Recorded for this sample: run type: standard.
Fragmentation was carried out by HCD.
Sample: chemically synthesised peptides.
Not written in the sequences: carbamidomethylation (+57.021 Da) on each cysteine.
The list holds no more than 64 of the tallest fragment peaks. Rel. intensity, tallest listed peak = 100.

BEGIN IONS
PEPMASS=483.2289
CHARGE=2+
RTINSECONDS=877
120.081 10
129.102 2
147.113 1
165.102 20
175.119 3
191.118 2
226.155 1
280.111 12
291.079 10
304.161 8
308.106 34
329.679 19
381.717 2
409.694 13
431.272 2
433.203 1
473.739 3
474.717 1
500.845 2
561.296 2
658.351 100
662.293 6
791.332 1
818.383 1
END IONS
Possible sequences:
* FCPKEER (99%)
Monoisotopic mass: 964.4437 Da
Precursor mass error: -0.4 ppm
Residues whose order the peaks leave open: none
Peak identities: 120.081 immonium F | 175.119 y1 | 226.155 int PK | 280.111 a2 | 304.161 y2 | 308.106 b2 | 329.679 y5++ | 409.694 y6++ | 433.203 y3 | 474.717 precursor-NH3++ | 561.296 y4 | 658.351 y5 | 662.293 b5 | 791.332 b6 | 818.383 y6